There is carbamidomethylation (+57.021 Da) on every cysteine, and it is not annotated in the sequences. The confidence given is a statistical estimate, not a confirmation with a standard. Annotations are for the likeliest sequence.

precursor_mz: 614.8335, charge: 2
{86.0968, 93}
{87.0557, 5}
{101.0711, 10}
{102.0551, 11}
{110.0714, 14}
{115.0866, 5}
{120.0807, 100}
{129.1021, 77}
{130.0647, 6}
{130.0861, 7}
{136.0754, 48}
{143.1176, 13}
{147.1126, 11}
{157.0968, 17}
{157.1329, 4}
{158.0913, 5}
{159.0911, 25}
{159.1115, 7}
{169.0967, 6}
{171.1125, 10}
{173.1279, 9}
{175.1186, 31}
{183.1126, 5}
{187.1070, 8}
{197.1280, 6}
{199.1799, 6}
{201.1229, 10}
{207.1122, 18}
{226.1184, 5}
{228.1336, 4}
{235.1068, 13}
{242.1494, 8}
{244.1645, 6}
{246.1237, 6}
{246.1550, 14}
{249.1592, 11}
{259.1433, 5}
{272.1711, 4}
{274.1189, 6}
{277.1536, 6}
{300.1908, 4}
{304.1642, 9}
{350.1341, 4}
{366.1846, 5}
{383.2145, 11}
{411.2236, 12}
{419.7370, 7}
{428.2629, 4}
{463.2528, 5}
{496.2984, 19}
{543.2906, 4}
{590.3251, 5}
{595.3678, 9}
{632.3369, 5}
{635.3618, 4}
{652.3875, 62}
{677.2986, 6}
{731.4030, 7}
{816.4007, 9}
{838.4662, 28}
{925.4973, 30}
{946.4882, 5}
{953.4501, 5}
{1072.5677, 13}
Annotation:
y1 +R: 175.1186
y2 +A: 246.1550
y3 +H: 383.2145
y4 +I: 496.2984
y5 +V: 595.3678
y6 +G: 652.3875
y7 +W: 838.4662
y7^2: 419.7370
y8 +S: 925.4973
y8^2: 463.2528
y9 +F: 1072.5677
b2 +GV: 157.0968
b3 +F: 304.1642
y1-NH3: 158.0913
y3-NH3: 366.1846
y6-NH3: 635.3618
y7-NH3^2: 411.2236
a2: 129.1021
int(FS-CO): 207.1122
int(FS): 235.1068
int(SW-CO): 246.1237
int(SW): 274.1189
imm. L/I: 86.0968
imm. H: 110.0714
imm. F: 120.0807
imm. W: 159.0911
Interpretation: GVFSWGVIHAR
Match confidence: 0.99
Could also be: none in contention
PTMs: none
Chemical formula: C58H85N17O13
Share of listed intensity explained: 68%
Bond coverage: 9 of 10
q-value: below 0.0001
Protein: Methyltransferase domain-containing protein (PTTT1_LOCUS41495, A0A8J9SFU0)
Location: 302-312
Protein's organism: Phaeodactylum tricornutum
Residues whose order the peaks leave open: G1-V2

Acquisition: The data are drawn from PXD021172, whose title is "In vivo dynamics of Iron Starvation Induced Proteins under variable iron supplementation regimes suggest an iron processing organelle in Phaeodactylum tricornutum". organism=Phaeodactylum tricornutum. The sample: material: cells. Protein digestion was performed with trypsin. Spectra from Q Exactive Plus.